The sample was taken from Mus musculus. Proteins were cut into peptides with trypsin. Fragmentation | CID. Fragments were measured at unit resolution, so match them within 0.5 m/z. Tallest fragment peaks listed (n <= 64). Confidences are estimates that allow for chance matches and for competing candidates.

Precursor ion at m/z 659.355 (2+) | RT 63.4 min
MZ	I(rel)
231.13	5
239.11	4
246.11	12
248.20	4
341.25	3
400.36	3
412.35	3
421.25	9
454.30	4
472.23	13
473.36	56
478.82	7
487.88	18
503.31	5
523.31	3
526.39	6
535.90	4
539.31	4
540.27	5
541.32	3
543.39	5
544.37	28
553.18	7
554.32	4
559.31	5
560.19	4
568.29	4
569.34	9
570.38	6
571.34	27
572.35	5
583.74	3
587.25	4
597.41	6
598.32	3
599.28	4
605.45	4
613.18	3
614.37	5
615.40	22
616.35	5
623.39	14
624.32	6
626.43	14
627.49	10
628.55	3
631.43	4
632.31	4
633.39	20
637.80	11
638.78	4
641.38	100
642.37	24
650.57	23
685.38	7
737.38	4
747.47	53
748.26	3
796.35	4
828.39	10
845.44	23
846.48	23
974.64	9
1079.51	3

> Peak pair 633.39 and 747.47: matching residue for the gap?
The difference is 114.08, which corresponds to asparagine (N), residue mass 114.04.

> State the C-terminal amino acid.
Lysine, written K.

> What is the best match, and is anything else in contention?
TEIQVNC[+57.0215]PK[+229.1629] (confidence 99%)

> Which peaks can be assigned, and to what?
231.13  b_2
454.30  b_4-H2O
472.23  b_4
473.36  y_2
487.88  y_6++
543.39  a_5
544.37  y_7++
571.34  b_5
572.35  b_5 isotope
615.40  y_3-H2O
633.39  y_3
650.57  precursor-H2O++
685.38  b_6
747.47  y_4
828.39  b_7-NH3
845.44  b_7
846.48  y_5
974.64  y_6

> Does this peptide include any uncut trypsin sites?
Zero.